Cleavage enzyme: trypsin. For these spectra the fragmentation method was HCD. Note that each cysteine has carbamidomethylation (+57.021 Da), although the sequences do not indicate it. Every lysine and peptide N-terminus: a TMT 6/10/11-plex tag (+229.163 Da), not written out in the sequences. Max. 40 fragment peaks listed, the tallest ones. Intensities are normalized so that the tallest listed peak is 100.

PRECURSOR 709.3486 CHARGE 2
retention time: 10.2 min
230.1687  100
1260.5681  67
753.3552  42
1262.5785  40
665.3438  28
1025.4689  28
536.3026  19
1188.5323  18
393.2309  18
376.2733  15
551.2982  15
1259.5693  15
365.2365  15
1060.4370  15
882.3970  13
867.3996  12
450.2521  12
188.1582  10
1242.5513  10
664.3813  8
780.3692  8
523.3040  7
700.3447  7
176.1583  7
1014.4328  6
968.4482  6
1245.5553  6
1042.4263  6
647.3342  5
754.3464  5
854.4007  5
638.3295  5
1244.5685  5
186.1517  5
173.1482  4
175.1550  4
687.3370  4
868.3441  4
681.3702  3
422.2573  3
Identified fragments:
* 376.2733 = y1 +K
* 536.3026 = y2 +C
* 665.3438 = y3 +E
* 780.3692 = y4 +D
* 867.3996 = y5 +S
* 968.4482 = y6 +T
* 1025.4689 = y7 +G
* 393.2309 = b1 +Y
* 450.2521 = b2 +G
* 551.2982 = b3 +T
* 638.3295 = b4 +S
* 753.3552 = b5 +D
* 882.3970 = b6 +E
* 1042.4263 = b7 +C
* 647.3342 = y3-H2O
* 365.2365 = a1
* 422.2573 = a2
* 523.3040 = a3
* 854.4007 = a6
* 1014.4328 = a7
* 700.3447 = precursor-H2O++
* 230.1687 = intact tag
Plausible peptides:
1. YGTSDECK (confidence 0.99)
Modifications: only the fixed ones
Monoisotopic mass: 1416.6961 Da
Precursor error: -9.5 ppm
Bond coverage: 7 of 7
Observed mass: 1416.683 Da
Order taken from the database: none